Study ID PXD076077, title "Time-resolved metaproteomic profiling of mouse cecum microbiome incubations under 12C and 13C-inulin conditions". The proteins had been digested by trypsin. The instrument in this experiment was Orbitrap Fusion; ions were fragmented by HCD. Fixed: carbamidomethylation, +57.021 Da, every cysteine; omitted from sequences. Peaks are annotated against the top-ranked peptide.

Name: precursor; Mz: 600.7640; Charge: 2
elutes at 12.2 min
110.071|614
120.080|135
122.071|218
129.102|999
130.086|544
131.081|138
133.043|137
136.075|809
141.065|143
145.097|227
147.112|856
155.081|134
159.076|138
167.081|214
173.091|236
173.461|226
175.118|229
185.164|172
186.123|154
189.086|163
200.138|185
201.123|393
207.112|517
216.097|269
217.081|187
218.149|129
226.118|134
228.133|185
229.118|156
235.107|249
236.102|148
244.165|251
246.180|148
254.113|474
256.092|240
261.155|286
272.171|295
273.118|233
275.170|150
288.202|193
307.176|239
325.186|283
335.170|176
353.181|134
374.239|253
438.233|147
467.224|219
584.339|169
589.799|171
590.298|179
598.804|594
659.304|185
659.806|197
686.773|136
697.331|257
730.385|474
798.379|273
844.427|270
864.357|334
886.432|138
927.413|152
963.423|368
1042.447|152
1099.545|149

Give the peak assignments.
* 147.112 = y1
* 218.149 = y2
* 275.170 = y3
* 438.233 = y4
* 697.331 = y6
* 798.379 = y7
* 927.413 = y8
* 1042.447 = y9
* 159.076 = b2
* 129.102 = y1-18
* 130.086 = y1-17
* 200.138 = y2-18
* 201.123 = y2-17
* 141.065 = b2-18
* 256.092 = b3-18
* 131.081 = a2
* 136.075 = imm Y

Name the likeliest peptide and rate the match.
1. GTDETMQYGAK, 99%

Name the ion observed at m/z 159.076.
m/z 159.076 represents b2, namely the first 2 residues (GT), charge 1+.